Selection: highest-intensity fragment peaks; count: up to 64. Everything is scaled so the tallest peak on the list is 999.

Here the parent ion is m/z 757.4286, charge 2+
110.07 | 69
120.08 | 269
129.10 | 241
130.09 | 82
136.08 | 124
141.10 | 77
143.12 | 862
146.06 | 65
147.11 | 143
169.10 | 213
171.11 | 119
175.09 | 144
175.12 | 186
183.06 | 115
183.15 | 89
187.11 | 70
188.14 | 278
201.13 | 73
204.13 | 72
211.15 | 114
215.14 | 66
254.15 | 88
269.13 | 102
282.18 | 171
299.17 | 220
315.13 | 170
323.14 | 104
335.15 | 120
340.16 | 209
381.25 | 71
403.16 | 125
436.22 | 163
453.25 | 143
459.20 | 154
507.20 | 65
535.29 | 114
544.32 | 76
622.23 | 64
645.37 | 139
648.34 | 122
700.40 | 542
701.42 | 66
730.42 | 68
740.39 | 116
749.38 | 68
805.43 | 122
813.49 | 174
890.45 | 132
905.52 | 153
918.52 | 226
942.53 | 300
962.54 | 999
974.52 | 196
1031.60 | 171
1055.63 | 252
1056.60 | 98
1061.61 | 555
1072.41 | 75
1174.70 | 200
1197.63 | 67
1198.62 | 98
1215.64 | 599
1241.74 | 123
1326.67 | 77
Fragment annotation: 120.08 F immonium, 175.12 y1, 269.13 b3, 282.18 int PAL, 299.17 int GIQ, 323.14 b4-NH3, 340.16 b4, 381.25 int PALV, 436.22 b5-NH3, 453.25 b5, 535.29 b6-NH3, 544.32 y5, 645.37 y6, 905.52 y8, 962.54 y9, 1061.61 y10, 1174.70 y11
Sequence: GNPALVGFITGIQAR [98%]
Precursor mass error: +0.9 ppm | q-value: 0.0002 | Protein: Amine oxidase (si:ch211-127i16.2, A0A8M9Q381) | Location: 345-359 | Species: Danio rerio

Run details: Origin (species): Danio rerio. Sample details: material: gastrointestinal tract. The peptides come from proteins digested with trypsin. Instrument: Q Exactive HF (fragmentation by HCD).